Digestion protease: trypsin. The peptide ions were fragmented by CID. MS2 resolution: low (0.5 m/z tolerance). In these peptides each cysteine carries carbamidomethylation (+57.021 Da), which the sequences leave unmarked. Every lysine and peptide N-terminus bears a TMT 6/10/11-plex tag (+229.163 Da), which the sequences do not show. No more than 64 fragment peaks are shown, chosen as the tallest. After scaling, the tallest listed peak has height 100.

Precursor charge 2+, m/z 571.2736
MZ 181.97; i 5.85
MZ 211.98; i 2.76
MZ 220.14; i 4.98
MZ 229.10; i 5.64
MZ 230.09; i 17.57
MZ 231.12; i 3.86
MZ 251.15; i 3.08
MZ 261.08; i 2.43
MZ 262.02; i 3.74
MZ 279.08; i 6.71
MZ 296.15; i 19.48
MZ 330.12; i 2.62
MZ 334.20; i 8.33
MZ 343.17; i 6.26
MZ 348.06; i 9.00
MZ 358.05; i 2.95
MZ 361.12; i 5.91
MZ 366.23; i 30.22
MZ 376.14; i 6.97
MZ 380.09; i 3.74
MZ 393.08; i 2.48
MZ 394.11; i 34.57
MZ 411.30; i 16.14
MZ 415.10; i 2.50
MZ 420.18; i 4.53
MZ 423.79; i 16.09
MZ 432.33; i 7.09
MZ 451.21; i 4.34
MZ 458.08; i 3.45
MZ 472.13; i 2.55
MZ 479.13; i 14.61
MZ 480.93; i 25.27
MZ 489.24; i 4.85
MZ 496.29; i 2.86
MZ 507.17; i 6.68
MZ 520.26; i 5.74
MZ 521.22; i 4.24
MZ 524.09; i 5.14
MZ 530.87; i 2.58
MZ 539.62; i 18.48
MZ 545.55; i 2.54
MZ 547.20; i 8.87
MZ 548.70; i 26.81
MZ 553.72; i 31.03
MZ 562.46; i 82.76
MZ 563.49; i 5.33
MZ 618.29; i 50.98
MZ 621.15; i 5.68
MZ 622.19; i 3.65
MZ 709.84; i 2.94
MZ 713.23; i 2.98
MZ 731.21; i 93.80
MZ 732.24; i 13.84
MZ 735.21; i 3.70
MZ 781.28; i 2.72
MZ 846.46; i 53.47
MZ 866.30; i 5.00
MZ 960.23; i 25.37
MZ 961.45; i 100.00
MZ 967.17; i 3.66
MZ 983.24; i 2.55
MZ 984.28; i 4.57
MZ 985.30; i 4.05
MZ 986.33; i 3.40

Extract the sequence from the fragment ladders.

From precursor m/z 571.2736 and charge 2+, the neutral mass comes to 1140.533 Da.

The y ladder begins at 19.018 (water plus a proton) and is read from the C-terminus:
y1 181.97: +162.95 = Y
y2 296.15: +114.18 = N
y3 411.30: +115.15 = D
y4 524.09: +112.79 = L/I
y ion 781.28: +257.19 = perhaps A + W, or C(+57.02) + P, or E + Q, or R + T (order unknown)
Final y -> MH+: 360.26 = M with the terminal +229.16

b fragments, read from the N-terminus, starting with one proton (1.007):
b1 361.12: +360.11 = M with the terminal +229.16
b2 432.33: +71.21 = A
b3 547.20: +114.87 = D
b4 618.29: +71.09 = A
b5 731.21: +112.92 = L/I
b6 846.46: +115.25 = D
b7 960.23: +113.77 = N
How far from the last b ion to MH+ minus water? 163.30 = Y

Spectrum assigned to MADALDNY (calc. 1140.532 Da). Caveat: nothing in these steps tells L from I.

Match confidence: 99%
Fragment matches:
y(1)	181.97
y(2)	296.15
y(3)	411.30
y(4)	524.09
y(7)	781.28
b(1)	361.12
b(2)	432.33
b(3)	547.20
b(4)	618.29
b(5)	731.21
b(6)	846.46
b(7)	960.23
y(2)-17	279.08
y(3)-18	393.08
y(3)-17	394.11
y(4)-17	507.17
p-18^2+	562.46
b(5) isotope	732.24